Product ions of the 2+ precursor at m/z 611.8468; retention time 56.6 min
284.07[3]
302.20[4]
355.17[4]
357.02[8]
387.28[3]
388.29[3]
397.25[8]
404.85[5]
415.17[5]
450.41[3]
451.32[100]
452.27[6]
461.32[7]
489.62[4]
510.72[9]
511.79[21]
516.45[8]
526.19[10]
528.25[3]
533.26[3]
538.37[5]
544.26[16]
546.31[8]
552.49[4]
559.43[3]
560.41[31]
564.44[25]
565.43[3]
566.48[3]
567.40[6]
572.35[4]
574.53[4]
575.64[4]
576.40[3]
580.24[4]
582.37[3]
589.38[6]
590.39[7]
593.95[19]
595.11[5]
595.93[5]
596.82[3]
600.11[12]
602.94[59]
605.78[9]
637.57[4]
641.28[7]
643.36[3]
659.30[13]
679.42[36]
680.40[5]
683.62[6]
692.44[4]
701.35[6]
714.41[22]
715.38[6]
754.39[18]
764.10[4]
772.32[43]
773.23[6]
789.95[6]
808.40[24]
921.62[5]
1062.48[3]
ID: AETLEDLK(tmtpro)
Probability: 99%
Modifications: a TMTpro tag on K8; Monoisotopic mass: 1221.6777 Da; Mass error: +1.1 ppm; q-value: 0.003; Protein match: Dynamin-binding protein (DNMBP, Q6XZF7); Protein positions: 729-736; Protein's organism: Homo sapiens; Precursor neutral mass: 1221.679 Da; Stretches of unproven order: A1-E2
Peak assignments: 284.07: b3-H2O, 302.20: b3, 397.25: b4-H2O, 415.17: b4, 451.32: y1, 452.27: y1+i, 461.32: y5^2, 511.79: y6^2, 526.19: b5-H2O, 544.26: b5, 546.31: y2-H2O, 564.44: y2, 565.43: y2+i, 602.94: prec-H2O^2, 641.28: b6-H2O, 659.30: b6, 679.42: y3, 680.40: y3+i, 754.39: b7-H2O, 772.32: b7, 773.23: b7+i, 808.40: y4, 921.62: y5

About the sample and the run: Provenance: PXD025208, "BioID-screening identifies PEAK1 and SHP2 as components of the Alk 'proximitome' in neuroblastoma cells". Sampled organism(s): Homo sapiens. Proteins were subjected to digestion with trypsin. Instrument: Orbitrap Fusion Lumos; fragmentation: CID. Low-resolution MS/MS; allow 0.5 m/z on fragment masses.